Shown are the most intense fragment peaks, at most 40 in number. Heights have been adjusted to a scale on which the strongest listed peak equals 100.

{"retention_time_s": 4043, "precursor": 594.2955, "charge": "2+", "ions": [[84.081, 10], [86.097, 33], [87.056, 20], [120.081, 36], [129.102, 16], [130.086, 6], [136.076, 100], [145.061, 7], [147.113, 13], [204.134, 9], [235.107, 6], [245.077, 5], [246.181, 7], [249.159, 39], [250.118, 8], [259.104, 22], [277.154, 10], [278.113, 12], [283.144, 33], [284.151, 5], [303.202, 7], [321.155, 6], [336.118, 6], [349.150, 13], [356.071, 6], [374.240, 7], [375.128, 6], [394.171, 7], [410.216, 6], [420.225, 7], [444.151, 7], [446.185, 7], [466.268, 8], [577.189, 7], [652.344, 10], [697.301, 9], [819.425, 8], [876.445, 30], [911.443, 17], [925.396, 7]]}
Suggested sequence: YIMQWYVGK [0.90]
Modified residues: none
Monoisotopic mass: 1186.5845 Da
Intensity explained: 49%
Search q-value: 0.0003
Source protein: Uncharacterized protein (PBR_1042, D8DSW1)
Taxon: Segatella baroniae
Neutral mass: 1186.576 Da
Residues the ladder does not order: Y1-I2, M3-Q4
Peak assignments: imm K-NH3 (84.081), imm L/I (86.097), y1-H2O (129.102), y1-NH3 (130.086), imm Y (136.076), y1 (147.113), y2 (204.134), a2 (249.159), b2 (277.154), y3 (303.202), int(MQW) (446.185), y4 (466.268), y5 (652.344), y7 (911.443)

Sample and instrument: Sample from Segatella baroniae B14. Protein digestion was performed with trypsin. Fragmentation: HCD; instrument: Q Exactive HF.